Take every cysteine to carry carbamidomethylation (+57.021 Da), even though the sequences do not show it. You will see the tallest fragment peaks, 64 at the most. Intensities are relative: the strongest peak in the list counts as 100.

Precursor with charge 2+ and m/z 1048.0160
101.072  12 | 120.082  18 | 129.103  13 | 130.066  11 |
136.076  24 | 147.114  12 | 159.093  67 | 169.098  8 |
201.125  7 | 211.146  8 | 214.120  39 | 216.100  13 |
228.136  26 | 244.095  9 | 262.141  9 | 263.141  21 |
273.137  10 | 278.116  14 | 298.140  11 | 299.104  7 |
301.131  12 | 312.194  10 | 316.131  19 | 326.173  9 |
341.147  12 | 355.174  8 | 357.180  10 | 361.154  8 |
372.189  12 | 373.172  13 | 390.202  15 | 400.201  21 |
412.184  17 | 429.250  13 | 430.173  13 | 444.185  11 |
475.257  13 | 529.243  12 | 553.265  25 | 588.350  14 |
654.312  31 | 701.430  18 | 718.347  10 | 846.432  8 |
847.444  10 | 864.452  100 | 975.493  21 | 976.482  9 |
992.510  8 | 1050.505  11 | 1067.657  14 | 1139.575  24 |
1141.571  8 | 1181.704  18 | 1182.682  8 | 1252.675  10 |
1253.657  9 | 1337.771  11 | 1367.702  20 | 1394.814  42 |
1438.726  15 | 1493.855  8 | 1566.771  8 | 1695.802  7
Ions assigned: 101.072: immonium Q, 120.082: immonium F, 129.103: y1-H2O, 136.076: immonium Y, 147.114: y1, 159.093: immonium W, 211.146: PL internal, 214.120: b2, 216.100: QD-CO internal, 244.095: QD internal, 262.141: y2, 273.137: NW-CO internal, 301.131: NW internal, 312.194: PLT internal, 316.131: WE internal, 372.189: y3-H2O, 373.172: y3-NH3, 390.202: y3, 400.201: b3, 430.173: NWE internal, 475.257: PLTY internal, 529.243: b4, 553.265: y4, 654.312: y5, 718.347: PLTYQD internal, 846.432: y7-H2O, 864.452: y7, 975.493: y8-NH3, 992.510: y8, 1139.575: y9, 1252.675: y10, 1367.702: y11, 1438.726: y12, 1566.771: y13
Rank 1: VNWEQADIFQPLTYQDK - 0.99
PTMs: none
Precursor error: +5.5 ppm
Matched intensity: 63%
Bond coverage: 14 of 16
Observed mass: 2094.017 Da
Order not fixed by the main ion series: V1-N2, P11-L12

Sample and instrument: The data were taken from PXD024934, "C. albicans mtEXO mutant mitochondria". Material from Candida albicans was analysed. Conditions of this sample: material: isolated mitochondria; extract: FASP trypsin digest. The protease here was trypsin. The mass spectrometer used was LTQ Orbitrap Elite, with HCD as the fragmentation method.